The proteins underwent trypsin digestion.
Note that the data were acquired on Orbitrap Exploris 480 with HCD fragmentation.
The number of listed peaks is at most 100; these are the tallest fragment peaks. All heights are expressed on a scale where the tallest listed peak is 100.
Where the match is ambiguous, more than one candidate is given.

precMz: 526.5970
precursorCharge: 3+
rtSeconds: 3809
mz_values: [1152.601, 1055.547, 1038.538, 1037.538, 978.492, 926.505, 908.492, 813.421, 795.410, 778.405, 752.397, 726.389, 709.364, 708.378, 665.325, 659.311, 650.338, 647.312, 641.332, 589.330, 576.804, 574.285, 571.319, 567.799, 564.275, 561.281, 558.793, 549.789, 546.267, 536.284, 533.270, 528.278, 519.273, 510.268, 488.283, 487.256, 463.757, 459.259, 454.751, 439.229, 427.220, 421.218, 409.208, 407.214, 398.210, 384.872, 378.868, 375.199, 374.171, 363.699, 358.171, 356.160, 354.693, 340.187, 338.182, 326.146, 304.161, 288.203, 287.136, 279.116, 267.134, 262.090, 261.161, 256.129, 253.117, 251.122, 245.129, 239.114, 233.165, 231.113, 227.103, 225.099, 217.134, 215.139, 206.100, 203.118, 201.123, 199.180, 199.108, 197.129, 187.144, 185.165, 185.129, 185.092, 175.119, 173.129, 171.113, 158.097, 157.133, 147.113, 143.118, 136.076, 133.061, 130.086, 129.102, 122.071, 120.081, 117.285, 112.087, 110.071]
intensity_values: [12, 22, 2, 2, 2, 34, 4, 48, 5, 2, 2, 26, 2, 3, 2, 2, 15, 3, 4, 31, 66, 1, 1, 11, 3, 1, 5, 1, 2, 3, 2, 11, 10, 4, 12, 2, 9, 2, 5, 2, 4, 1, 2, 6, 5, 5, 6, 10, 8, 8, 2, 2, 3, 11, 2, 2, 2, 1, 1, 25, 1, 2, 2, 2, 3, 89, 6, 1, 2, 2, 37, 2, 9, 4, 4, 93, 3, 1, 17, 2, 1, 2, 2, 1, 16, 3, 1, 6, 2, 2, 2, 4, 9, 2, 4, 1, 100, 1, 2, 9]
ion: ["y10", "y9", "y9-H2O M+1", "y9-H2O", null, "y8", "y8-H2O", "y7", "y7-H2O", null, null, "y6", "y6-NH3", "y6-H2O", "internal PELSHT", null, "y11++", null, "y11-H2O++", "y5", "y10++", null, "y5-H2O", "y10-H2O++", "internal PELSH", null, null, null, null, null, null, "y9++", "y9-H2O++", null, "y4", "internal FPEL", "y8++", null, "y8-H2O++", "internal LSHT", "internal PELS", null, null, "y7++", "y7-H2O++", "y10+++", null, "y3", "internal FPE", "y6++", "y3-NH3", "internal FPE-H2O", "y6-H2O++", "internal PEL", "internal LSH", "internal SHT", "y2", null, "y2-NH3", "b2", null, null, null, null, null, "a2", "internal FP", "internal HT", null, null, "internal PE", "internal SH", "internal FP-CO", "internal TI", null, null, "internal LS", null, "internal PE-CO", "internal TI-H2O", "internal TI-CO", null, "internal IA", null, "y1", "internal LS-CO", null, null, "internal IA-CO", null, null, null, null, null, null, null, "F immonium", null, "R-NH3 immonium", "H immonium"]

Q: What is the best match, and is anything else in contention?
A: FMFPELSHTIAER [0.99]